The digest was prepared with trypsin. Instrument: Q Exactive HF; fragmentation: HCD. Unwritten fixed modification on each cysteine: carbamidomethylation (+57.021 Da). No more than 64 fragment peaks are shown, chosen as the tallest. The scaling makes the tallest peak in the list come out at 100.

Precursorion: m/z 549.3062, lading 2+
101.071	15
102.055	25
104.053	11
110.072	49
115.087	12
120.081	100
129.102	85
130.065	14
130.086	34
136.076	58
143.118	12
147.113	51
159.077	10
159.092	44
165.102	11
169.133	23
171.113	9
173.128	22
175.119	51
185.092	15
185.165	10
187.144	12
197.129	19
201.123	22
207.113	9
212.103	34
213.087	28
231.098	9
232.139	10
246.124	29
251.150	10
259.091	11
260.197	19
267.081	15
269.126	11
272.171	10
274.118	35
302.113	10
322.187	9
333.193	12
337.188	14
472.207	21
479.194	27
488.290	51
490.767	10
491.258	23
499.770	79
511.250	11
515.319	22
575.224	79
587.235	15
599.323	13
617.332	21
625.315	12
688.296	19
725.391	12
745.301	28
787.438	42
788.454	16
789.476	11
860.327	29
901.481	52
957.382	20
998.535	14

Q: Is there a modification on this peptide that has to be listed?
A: None.

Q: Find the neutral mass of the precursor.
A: Mass (neutral) 1096.598 Da, computed as (m/z − 1.00728) × 2.

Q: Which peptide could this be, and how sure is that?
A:
  VPNGIEPMLK - 99%

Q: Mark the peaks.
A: 102.055: immonium E, 104.053: immonium M, 129.102: y1-H2O+, 130.086: y1-NH3+, 147.113: y1+, 169.133: a2+, 197.129: b2+, 260.197: y2+, 269.126: internal PNG, 488.290: y4+, 490.767: y9-H2O++, 491.258: y9-NH3++, 499.770: y9++, 511.250: internal PNGIE, 599.323: y5-H2O+, 617.332: y5+, 787.438: y7+, 901.481: y8+, 998.535: y9+

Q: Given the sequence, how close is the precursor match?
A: A theoretical m/z of 549.3048 puts the error at +2.5 ppm.

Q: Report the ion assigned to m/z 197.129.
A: What appears at m/z 197.129 is b2+, namely the first 2 residues (VP), charge 1+.

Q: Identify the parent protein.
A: Cullin-5 (CUL5, Q93034), residues 303 to 312.

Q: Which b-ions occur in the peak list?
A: b2.